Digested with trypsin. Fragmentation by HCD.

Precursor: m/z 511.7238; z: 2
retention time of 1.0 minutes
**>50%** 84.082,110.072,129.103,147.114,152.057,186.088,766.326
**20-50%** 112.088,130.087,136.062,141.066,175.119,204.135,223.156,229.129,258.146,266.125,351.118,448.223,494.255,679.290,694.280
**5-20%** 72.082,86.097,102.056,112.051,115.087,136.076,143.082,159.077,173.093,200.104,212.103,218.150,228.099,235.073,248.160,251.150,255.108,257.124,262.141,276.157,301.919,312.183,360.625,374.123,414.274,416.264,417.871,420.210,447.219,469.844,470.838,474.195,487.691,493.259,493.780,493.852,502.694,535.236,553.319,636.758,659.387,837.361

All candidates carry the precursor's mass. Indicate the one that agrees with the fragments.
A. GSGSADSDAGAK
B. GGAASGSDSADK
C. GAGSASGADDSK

Choose B, GGAASGSDSADK. Counting the matched b and y ions gives 2 for A, 9 for B and 5 for C.

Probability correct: 0.99
Peak labels:
mz,ion
84.082,imm. K-NH3
129.103,y1-H2O
130.087,y1-NH3
147.114,y1
186.088,b3
200.104,internal GAA
229.129,a4
257.124,b4
262.141,y2
420.210,y4
535.236,y5
679.290,y7
766.326,y8
837.361,y9